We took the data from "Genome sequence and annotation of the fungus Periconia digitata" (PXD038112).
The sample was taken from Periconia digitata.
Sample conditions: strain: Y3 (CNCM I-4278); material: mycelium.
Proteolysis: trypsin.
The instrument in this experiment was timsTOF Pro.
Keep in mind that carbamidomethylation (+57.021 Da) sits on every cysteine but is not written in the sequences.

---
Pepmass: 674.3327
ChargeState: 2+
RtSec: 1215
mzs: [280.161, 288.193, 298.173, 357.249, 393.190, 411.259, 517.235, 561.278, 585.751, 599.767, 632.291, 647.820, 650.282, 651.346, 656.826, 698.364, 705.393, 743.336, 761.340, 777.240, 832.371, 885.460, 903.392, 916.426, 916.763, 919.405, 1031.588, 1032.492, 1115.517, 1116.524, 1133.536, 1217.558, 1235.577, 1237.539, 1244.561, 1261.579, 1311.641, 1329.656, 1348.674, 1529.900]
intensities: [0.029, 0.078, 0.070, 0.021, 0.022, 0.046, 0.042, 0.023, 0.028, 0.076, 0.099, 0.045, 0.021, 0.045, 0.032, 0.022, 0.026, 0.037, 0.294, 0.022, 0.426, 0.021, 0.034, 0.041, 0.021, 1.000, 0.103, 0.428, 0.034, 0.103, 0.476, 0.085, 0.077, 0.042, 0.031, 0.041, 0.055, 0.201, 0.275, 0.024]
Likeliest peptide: LTTLSAENDDLR 0.99
Molecular formula: C55H94N16O23
Mass error: -12.6 ppm
Share of listed intensity explained: 70%
Bonds covered: 6 of 11
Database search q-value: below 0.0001
From protein: Myosin class II heavy chain (PDIGIT_LOCUS928, A0A9W4U591)
Taxon: Periconia digitata
Neutral mass: 1346.651 Da
Stretches of unproven order: L1-T2, N8-R12
Assignments: 632.291: y5 | 761.340: y6 | 832.371: y7 | 919.405: y8 | 1032.492: y9 | 1133.536: y10 | 743.336: y6-H2O | 1115.517: y10-H2O | 1116.524: y10-NH3 | 1217.558: y11-NH3 | 298.173: b3-H2O | 411.259: b4-H2O | 698.364: b7-H2O | 288.193: a3